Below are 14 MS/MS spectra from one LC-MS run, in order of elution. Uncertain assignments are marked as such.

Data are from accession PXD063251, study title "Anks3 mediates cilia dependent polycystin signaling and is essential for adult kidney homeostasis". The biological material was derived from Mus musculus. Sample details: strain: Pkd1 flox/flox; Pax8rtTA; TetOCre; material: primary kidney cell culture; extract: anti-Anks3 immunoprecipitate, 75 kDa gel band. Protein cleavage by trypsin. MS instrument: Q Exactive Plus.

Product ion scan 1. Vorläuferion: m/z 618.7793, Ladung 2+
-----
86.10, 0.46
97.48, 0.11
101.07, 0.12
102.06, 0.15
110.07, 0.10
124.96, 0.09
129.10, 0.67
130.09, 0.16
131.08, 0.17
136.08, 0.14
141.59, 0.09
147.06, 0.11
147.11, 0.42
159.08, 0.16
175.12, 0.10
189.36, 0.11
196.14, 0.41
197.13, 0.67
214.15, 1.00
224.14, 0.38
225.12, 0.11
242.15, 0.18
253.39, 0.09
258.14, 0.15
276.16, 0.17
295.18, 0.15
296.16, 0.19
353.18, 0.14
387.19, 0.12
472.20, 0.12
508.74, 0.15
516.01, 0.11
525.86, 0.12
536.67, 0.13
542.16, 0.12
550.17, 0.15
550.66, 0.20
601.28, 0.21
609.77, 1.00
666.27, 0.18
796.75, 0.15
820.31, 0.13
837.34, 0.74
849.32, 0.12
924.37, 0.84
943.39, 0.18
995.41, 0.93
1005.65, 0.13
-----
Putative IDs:
  QLASGNC[+57.0215]SE[+14.0157]EK 80%
Annotated peaks: {"Imm-L/I": 86.10, "a1": 101.07, "Imm-E": 102.06, "y1-H2O": 129.10, "y1-NH3": 130.09, "AS-CO internal": 131.08, "y1": 147.11, "AS internal": 159.08, "a2": 214.15, "b2-H2O": 224.14, "b2-NH3": 225.12, "b2": 242.15, "y2-H2O": 258.14, "y2": 276.16, "b3-H2O": 295.18, "b3-NH3": 296.16, "precursor-H2O 2+": 609.77, "y5": 666.27, "y7-NH3": 820.31, "y7": 837.34, "y8": 924.37, "b9-H2O": 943.39, "y9": 995.41}

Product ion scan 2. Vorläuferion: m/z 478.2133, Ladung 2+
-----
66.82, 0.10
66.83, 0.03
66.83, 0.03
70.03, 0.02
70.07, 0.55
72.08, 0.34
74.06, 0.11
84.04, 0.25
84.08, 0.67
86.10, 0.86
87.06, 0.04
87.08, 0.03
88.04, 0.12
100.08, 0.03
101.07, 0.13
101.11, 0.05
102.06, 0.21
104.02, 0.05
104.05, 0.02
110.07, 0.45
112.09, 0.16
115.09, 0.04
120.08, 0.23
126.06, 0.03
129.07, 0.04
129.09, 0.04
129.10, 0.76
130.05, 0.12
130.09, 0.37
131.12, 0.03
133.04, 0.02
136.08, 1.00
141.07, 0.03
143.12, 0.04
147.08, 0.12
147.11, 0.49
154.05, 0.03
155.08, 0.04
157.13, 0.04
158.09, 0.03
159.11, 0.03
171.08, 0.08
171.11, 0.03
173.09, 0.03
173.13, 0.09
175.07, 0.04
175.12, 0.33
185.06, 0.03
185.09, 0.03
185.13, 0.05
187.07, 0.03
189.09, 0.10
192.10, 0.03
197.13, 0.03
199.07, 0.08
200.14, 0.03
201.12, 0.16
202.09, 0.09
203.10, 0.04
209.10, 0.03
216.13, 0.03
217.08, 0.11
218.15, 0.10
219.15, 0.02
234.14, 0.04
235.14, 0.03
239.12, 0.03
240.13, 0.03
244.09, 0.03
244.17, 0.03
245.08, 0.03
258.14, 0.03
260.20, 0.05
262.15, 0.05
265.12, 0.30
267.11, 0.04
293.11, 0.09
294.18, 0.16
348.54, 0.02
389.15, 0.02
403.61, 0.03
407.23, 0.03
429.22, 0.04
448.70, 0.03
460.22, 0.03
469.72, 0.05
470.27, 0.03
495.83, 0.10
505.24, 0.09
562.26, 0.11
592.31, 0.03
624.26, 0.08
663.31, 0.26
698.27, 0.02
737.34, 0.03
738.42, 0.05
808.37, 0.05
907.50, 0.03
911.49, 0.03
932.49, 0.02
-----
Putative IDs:
  YETGPC[+71.0371]SK 60%
Annotated peaks: {"Imm-P": 70.07, "Imm-T": 74.06, "Imm-E-H2O": 84.04, "Imm-K-NH3": 84.08, "Imm-K": 101.11, "Imm-E": 102.06, "y1-H2O": 129.10, "y1-NH3": 130.09, "Imm-Y": 136.08, "y1": 147.11, "y2-H2O": 216.13, "y2": 234.14, "a2": 265.12, "b2": 293.11, "y4": 505.24, "y5": 562.26, "y6": 663.31}

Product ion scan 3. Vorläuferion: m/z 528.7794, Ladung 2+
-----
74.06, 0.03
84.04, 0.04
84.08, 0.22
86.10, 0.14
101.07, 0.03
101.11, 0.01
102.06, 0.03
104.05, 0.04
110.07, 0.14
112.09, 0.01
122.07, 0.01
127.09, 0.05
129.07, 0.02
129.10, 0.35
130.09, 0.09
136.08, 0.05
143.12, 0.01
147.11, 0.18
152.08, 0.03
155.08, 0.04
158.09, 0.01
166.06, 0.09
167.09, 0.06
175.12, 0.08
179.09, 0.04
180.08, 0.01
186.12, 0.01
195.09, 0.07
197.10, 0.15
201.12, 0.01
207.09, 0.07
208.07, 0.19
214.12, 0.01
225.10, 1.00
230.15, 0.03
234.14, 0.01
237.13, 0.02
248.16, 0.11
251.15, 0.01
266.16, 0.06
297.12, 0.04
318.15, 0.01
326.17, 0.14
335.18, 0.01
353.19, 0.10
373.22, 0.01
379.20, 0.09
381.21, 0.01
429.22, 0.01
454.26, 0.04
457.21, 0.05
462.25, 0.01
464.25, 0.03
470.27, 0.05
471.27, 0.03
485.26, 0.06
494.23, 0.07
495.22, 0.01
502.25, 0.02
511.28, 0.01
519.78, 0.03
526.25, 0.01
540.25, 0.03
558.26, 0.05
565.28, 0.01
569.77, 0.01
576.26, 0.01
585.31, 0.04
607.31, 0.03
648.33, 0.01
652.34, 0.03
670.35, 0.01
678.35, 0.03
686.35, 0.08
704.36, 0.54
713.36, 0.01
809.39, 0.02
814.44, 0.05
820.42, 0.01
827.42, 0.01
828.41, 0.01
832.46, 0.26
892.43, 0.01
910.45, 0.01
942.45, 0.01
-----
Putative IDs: no reliable match

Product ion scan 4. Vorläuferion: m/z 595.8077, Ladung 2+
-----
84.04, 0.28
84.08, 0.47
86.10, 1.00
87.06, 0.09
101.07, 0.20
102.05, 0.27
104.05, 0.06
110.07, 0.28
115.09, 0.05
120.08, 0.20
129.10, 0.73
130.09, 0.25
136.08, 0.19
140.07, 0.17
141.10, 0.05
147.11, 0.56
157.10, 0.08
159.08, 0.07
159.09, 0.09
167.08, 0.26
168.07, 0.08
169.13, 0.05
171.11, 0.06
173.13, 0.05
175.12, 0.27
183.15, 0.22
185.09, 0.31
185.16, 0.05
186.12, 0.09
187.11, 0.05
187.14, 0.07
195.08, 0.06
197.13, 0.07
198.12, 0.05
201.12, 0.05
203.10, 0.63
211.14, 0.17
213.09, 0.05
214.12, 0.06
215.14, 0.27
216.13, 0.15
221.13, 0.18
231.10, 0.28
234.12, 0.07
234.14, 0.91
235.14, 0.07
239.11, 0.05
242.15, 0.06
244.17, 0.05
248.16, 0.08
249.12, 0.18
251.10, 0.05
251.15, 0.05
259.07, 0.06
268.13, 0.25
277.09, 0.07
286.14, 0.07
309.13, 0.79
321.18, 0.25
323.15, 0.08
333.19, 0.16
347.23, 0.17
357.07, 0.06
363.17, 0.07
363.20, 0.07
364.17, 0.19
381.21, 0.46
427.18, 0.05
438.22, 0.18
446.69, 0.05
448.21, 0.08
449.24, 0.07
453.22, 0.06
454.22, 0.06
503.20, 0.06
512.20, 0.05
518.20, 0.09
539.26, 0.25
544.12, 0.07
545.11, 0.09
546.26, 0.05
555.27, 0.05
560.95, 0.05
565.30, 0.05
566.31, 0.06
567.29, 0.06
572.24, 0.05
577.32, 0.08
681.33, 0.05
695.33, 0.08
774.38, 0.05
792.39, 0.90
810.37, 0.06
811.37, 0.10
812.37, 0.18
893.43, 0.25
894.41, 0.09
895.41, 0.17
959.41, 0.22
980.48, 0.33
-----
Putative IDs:
  LPSTPTTTAC[+71.0371]K 70%
Annotated peaks: {"Imm-K-NH3": 84.08, "Imm-L/I": 86.10, "y1-H2O": 129.10, "y1-NH3": 130.09, "y1": 147.11, "a2": 183.15, "b2": 211.14, "PST-H2O internal": 268.13, "PST internal": 286.14, "b4-H2O": 381.21, "y8-H2O 2+": 438.22, "y10 2+": 539.26, "y6": 695.33, "y7-H2O": 774.38, "y7": 792.39, "y8": 893.43, "y9": 980.48}

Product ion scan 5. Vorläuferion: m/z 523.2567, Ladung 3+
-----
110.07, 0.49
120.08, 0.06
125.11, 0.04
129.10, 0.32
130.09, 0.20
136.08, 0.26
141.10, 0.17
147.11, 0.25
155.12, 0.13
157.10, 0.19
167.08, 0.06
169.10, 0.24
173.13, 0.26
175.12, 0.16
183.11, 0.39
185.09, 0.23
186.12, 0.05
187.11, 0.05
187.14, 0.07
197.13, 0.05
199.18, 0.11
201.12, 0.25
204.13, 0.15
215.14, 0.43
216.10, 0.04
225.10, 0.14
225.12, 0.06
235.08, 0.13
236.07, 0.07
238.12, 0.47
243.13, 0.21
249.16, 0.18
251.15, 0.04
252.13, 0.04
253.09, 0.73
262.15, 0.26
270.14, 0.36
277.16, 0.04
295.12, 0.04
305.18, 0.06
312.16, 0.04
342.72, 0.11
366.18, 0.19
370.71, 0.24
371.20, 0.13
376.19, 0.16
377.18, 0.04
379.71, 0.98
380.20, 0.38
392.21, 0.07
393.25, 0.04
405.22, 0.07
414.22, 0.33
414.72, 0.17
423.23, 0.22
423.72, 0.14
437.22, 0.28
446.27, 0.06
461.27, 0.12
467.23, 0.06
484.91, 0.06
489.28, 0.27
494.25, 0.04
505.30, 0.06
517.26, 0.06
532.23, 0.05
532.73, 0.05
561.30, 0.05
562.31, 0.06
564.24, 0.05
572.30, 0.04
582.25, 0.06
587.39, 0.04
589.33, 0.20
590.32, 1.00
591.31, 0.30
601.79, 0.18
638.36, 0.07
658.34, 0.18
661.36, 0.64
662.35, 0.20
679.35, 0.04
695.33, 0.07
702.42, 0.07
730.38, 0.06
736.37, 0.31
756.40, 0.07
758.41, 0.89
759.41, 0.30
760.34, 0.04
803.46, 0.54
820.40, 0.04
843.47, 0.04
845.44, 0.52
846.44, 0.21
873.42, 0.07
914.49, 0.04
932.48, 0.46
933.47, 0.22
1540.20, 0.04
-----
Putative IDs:
  DHISEIHGC[+71.0371]ISTGK 90%
Precursor mass error: +1.4 ppm
Share of listed intensity explained: 23%
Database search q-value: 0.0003
Protein: Serine/threonine-protein kinase RIO1 (Riok1, Q922Q2)
Order not shown by the fragments: S4-E5
Annotated peaks: {"Imm-H": 110.07, "y1-H2O": 129.10, "y1-NH3": 130.09, "y1": 147.11, "y2-H2O": 186.12, "y2-NH3": 187.11, "y2": 204.13, "a2": 225.10, "b2-H2O": 235.08, "b2": 253.09, "y3": 305.18, "b3": 366.18, "y4": 392.21, "y8 2+": 437.22, "HISE internal": 467.23, "y13 3+": 484.91, "y5": 505.30, "precursor-H2O 3+": 517.26, "b9 2+": 532.23, "b9 2+ isotope": 532.73, "b5-H2O": 564.24, "b5": 582.25, "y11 2+": 601.79, "y12 2+": 658.34, "y6": 679.35, "b6": 695.33, "y7": 736.37, "y8": 873.42}

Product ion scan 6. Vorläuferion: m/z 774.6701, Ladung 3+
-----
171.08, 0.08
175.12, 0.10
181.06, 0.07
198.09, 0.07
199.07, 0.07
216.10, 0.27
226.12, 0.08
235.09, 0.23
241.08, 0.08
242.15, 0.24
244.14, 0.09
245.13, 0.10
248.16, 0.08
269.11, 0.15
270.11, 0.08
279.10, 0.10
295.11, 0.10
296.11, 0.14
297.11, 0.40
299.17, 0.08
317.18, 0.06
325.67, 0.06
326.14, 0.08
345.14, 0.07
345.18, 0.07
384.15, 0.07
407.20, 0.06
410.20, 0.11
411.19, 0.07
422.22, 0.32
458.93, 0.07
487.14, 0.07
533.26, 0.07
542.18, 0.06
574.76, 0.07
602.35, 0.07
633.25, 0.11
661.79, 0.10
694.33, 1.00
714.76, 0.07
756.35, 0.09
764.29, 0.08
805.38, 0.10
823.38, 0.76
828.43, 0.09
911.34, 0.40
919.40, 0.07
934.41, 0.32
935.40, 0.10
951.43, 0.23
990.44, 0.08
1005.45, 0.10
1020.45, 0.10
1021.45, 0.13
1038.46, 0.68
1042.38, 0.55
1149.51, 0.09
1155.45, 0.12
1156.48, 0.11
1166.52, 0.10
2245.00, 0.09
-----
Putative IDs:
  YDMKEDEMLQSQEGSQSSTK at M+1 99%
Share of listed intensity explained: 60%
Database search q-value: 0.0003
Protein: Coiled-coil domain-containing protein 9B (Ccdc9b, A3KGF9)
Order not shown by the fragments: Y1-D2, M3-E7, G14-Q16, T19-K20
Annotated peaks: {"QS-H2O internal": 198.09, "QS internal": 216.10, "LQ internal": 242.15, "ML internal": 245.13, "y2": 248.16, "b2": 279.10, "y3-H2O": 317.18, "SQE internal": 345.14, "y4": 422.22, "y5-NH3": 533.26, "y11-H2O 2+": 574.76, "y7": 694.33, "b6-H2O": 764.29, "y8": 823.38, "b7": 911.34, "y9-NH3": 934.41, "y9": 951.43, "y10-H2O": 1020.45, "y10-NH3": 1021.45, "y10": 1038.46, "b8": 1042.38, "y11": 1166.52}

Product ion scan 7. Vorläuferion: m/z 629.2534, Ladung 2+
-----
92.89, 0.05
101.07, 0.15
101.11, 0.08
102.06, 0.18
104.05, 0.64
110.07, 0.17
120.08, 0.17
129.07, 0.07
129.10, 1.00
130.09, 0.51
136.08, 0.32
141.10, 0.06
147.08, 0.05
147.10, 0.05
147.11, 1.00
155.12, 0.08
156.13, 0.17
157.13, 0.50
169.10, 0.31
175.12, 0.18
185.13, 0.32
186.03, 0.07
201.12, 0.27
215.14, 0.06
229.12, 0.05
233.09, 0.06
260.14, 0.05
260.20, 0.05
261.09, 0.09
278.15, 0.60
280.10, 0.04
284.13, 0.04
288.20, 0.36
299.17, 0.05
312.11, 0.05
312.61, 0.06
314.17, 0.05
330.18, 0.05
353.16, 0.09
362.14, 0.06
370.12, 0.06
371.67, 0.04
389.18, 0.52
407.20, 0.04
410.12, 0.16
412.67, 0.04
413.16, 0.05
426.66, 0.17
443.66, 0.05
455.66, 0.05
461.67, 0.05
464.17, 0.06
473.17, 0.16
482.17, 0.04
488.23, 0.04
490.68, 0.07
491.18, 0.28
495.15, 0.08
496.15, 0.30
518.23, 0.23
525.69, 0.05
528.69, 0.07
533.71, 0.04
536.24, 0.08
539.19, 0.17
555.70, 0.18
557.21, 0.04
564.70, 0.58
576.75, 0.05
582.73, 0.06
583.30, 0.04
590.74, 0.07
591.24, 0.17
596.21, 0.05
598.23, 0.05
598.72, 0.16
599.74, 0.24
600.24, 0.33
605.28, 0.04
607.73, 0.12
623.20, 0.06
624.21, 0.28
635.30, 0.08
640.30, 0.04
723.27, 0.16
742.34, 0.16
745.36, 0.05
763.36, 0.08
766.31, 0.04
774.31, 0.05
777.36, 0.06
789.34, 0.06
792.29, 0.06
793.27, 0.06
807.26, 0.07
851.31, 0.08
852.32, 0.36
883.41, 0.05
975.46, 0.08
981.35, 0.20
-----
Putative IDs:
  ALEQQVEEMK, carrying an iron(III) ion in place of three protons (+52.911 Da) at an undetermined site 90%
Protein: Myosin-9 (Myh9, Q8VDD5)
Annotated peaks: {"Imm-Q": 101.07, "Imm-K": 101.11, "Imm-E": 102.06, "Imm-M": 104.05, "y1-H2O": 129.10, "y1-NH3": 130.09, "y1": 147.11, "a2": 157.13, "b2": 185.13, "y2-H2O": 260.14, "y2": 278.15, "y3-H2O": 389.18, "y3": 407.20, "b4": 495.15, "y4-H2O": 518.23, "y4": 536.24, "b5": 623.20, "y5": 635.30, "y6-H2O": 745.36, "y6": 763.36, "b7": 851.31}

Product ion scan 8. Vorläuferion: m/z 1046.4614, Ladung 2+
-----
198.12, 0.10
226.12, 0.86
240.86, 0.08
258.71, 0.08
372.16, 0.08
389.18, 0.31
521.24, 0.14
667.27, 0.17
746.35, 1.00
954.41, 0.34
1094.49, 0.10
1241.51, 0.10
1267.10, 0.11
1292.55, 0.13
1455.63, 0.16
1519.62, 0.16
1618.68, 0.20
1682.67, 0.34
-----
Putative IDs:
  IAPQYYDM[+15.9949]SNFPQC[+57.0215]E[+14.0157]AK 35%
Annotated peaks: {"PQ-CO internal": 198.12, "PQ internal": 226.12, "PQY internal": 389.18, "y4": 521.24, "PQYYD internal": 667.27, "y6": 746.35, "y15 2+": 954.41, "y9": 1094.49, "y10": 1241.51, "y11-CH4SO": 1292.55, "y12": 1519.62, "y13-CH4SO": 1618.68, "y13": 1682.67}

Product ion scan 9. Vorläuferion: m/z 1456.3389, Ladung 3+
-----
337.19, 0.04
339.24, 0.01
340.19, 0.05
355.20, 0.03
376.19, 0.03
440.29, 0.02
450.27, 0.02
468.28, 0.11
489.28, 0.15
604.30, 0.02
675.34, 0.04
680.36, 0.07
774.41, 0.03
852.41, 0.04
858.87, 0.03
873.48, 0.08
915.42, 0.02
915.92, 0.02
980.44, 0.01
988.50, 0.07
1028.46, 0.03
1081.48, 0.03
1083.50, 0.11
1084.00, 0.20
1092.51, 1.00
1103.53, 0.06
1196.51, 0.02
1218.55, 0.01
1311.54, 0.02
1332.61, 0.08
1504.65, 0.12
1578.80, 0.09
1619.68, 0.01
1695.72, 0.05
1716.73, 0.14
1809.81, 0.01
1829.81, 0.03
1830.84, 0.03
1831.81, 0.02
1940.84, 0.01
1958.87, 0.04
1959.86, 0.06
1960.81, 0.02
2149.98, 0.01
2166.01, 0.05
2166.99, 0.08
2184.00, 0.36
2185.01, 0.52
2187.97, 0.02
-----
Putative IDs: no reliable match

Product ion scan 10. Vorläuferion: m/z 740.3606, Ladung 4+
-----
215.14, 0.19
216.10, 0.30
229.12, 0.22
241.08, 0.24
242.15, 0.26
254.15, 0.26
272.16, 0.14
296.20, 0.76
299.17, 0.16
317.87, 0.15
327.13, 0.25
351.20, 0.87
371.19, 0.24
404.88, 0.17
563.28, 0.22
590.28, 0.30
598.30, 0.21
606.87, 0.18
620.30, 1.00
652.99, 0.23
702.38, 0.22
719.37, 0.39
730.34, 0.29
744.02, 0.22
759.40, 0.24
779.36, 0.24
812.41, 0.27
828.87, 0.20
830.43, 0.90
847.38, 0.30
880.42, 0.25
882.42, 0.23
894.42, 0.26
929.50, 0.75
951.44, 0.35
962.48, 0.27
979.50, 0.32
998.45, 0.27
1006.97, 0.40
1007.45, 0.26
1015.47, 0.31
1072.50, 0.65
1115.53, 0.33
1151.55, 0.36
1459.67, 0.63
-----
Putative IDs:
  LSLAGSEASLQNTNIHSSEHYVGPN[+0.9840]GFK 90%
Precursor mass error: -0.8 ppm
Share of listed intensity explained: 54%
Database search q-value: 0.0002
Protein: Laminin subunit gamma-2 (Lamc2, G5E874)
Order not shown by the fragments: L1-A8, S9-L10, T13-I15, H16-H20, P24-N25, G26-K28
Annotated peaks: {"NT internal": 216.10, "LQ internal": 242.15, "VGP internal": 254.15, "SLA internal": 272.16, "b3-H2O": 296.20, "GPN[+0.9840]G internal": 327.13, "y3": 351.20, "y5": 563.28, "y6": 620.30, "y7": 719.37, "y13 2+": 730.34, "y20 3+": 744.02, "y8": 882.42, "y16 2+": 894.42, "b10": 929.50, "y17 2+": 951.44, "y18-NH3 2+": 1006.97, "y18 2+": 1015.47, "y20 2+": 1115.53, "y13": 1459.67}

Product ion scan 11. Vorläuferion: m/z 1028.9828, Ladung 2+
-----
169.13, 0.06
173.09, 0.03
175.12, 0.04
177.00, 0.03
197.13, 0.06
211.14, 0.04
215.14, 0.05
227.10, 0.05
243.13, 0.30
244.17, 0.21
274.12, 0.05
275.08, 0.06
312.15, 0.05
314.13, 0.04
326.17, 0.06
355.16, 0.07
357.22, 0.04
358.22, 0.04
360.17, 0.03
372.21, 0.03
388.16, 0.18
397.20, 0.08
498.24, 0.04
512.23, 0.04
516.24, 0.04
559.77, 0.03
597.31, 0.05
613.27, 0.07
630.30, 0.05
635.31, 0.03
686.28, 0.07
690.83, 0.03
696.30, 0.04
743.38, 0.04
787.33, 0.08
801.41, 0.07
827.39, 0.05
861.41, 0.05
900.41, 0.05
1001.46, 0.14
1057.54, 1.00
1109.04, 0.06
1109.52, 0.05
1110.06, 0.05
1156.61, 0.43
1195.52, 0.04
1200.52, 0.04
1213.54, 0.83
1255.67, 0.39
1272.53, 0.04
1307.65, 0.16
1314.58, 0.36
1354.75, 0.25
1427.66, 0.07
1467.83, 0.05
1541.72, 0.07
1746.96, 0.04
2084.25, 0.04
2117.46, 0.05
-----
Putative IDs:
  LEIC[+57.0215]NLTPDTLTC[+71.0371]DSYK 90%
Precursor mass error: +0.9 ppm
Share of listed intensity explained: 41%
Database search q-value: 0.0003
Order not shown by the fragments: L1-E2, I3-C4, P8-D9, S15-K17
Annotated peaks: {"a2": 215.14, "b2": 243.13, "TPD internal": 314.13, "IC[+57.0215]N internal": 388.16, "y3": 397.20, "b4-H2O": 498.24, "y4": 512.23, "b4": 516.24, "b5-NH3": 613.27, "b5": 630.30, "y5": 686.28, "b6": 743.38, "y6": 787.33, "b7-NH3": 827.39, "y7": 900.41, "y8": 1001.46, "y10-H2O": 1195.52, "y10": 1213.54, "y11": 1314.58, "y12": 1427.66, "y13": 1541.72}

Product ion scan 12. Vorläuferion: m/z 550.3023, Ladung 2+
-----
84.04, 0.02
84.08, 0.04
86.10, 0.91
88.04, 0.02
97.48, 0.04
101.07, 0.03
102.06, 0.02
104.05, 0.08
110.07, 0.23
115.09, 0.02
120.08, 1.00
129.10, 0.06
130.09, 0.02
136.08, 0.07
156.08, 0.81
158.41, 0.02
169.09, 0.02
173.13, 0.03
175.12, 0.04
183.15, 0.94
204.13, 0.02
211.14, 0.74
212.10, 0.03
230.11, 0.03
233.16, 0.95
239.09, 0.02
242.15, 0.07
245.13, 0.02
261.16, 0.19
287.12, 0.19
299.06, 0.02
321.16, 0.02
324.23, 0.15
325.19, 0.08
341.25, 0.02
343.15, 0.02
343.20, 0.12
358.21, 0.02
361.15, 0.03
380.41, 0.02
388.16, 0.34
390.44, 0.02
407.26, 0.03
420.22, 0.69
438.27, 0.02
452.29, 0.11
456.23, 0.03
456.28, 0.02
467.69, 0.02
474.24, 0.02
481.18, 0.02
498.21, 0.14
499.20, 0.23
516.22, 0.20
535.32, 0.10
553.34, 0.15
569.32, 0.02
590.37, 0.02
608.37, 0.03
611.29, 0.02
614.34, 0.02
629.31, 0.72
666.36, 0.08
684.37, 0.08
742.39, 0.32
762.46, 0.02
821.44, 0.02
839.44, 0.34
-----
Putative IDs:
  LFPLIQTMH 99%
Precursor mass error: +0.4 ppm
Share of listed intensity explained: 90%
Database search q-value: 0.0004
Protein: Polyadenylate-binding protein (Pabpc4, Q6PHQ9)
Order not shown by the fragments: L1-F2
Annotated peaks: {"Imm-Q-NH3": 84.04, "Imm-L/I": 86.10, "Imm-Q": 101.07, "Imm-M": 104.05, "Imm-H": 110.07, "Imm-F": 120.08, "y1": 156.08, "PL-CO internal": 183.15, "PL internal": 211.14, "QT-H2O internal": 212.10, "QT internal": 230.11, "a2": 233.16, "IQ internal": 242.15, "FP internal": 245.13, "b2": 261.16, "y2": 287.12, "PLI internal": 324.23, "IQT-H2O internal": 325.19, "QTM-H2O internal": 343.15, "IQT internal": 343.20, "QTM internal": 361.15, "y3": 388.16, "y7 2+": 420.22, "PLIQ internal": 452.29, "LIQT internal": 456.28, "IQTM internal": 474.24, "y4-H2O": 498.21, "y4-NH3": 499.20, "y4": 516.22, "y5-H2O": 611.29, "y5": 629.31, "PLIQTM internal": 684.37, "y6": 742.39, "y7-H2O": 821.44, "y7": 839.44}

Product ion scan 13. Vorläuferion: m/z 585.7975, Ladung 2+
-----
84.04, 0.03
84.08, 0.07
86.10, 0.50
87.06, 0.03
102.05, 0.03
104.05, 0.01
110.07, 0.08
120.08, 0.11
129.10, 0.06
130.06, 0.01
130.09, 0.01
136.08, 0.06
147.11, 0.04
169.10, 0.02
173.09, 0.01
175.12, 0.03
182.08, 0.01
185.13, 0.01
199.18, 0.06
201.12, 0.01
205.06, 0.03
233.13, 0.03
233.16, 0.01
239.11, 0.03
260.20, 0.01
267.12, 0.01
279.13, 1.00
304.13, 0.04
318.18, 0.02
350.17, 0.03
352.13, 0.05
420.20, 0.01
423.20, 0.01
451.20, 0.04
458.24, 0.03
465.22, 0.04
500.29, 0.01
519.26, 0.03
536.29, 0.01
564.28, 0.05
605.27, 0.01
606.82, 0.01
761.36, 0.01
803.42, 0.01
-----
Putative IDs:
  LFGM[+15.9949]VLGSAPY 99%
Precursor mass error: +1.2 ppm
Share of listed intensity explained: 76%
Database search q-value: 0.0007
Protein: MICOS complex subunit Mic60 (Immt, Q8CAQ8)
Order not shown by the fragments: L1-G3, L6-S8
Annotated peaks: {"Imm-L/I": 86.10, "Imm-M": 104.05, "Imm-F": 120.08, "Imm-Y": 136.08, "AP internal": 169.10, "y1": 182.08, "GM[+15.9949] internal": 205.06, "a2": 233.16, "y2": 279.13, "GM[+15.9949]V internal": 304.13, "b3": 318.18, "y3": 350.17, "FGM[+15.9949] internal": 352.13, "FGM[+15.9949]V internal": 451.20, "b4": 465.22, "b5-CH4SO": 500.29, "a5": 536.29, "b5": 564.28, "b8-H2O": 803.42}

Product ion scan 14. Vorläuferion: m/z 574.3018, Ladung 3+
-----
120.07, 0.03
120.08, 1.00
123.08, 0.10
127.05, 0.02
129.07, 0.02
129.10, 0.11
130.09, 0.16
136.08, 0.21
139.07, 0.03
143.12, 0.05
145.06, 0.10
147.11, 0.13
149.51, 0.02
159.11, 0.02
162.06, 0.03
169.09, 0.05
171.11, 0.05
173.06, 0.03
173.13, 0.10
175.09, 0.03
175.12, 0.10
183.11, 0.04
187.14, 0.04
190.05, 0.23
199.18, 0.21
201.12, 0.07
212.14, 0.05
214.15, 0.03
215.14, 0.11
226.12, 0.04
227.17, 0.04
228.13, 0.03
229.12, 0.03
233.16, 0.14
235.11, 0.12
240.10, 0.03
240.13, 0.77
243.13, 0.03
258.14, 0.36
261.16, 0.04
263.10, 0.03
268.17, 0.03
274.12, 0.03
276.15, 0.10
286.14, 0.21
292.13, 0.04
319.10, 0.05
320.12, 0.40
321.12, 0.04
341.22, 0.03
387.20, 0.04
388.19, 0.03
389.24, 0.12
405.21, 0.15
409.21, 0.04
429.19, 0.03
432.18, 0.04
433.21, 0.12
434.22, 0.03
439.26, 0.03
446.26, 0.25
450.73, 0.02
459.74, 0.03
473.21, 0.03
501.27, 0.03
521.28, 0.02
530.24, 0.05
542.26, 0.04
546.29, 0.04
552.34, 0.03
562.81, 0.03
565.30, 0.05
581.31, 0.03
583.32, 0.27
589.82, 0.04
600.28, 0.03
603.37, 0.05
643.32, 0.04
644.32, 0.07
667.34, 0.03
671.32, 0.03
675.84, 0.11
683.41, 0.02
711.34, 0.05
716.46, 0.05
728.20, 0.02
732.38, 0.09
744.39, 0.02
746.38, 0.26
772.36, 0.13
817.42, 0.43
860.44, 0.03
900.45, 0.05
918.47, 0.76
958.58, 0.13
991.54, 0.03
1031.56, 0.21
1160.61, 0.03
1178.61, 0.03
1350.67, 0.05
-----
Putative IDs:
  GSLLGDFLTAYHGLEK 99%
Precursor mass error: +0.2 ppm
Share of listed intensity explained: 76%
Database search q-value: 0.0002
Protein: E3 ubiquitin-protein ligase TRIM56 (Trim56, Q80VI1)
Order not shown by the fragments: G1-S2, G5-D6
Annotated peaks: {"Imm-F": 120.08, "b2-H2O": 127.05, "y1-H2O": 129.10, "y1-NH3": 130.09, "Imm-Y": 136.08, "LG-CO internal": 143.12, "b2": 145.06, "y1": 147.11, "LG internal": 171.11, "GD internal": 173.06, "SL-CO internal": 173.13, "SL-H2O internal": 183.11, "LT-CO internal": 187.14, "LL-CO internal": 199.18, "SL internal": 201.12, "LT internal": 215.14, "LL internal": 227.17, "FL-CO internal": 233.16, "AY internal": 235.11, "b3-H2O": 240.13, "LE internal": 243.13, "b3": 258.14, "FL internal": 261.16, "DF internal": 263.10, "y2": 276.15, "LGD internal": 286.14, "GDF internal": 320.12, "y3": 389.24, "y7 2+": 409.21, "AYHG internal": 429.19, "LGDF internal": 433.21, "y4": 446.26, "y8-H2O 2+": 450.73, "y8 2+": 459.74, "TAYH internal": 473.21, "y5": 583.32, "y10 2+": 589.82, "y12 2+": 675.84, "y13 2+": 732.38, "y6": 746.38, "y7": 817.42, "y8-H2O": 900.45, "y8": 918.47, "y9": 1031.56, "y10-H2O": 1160.61, "y10": 1178.61, "y12": 1350.67}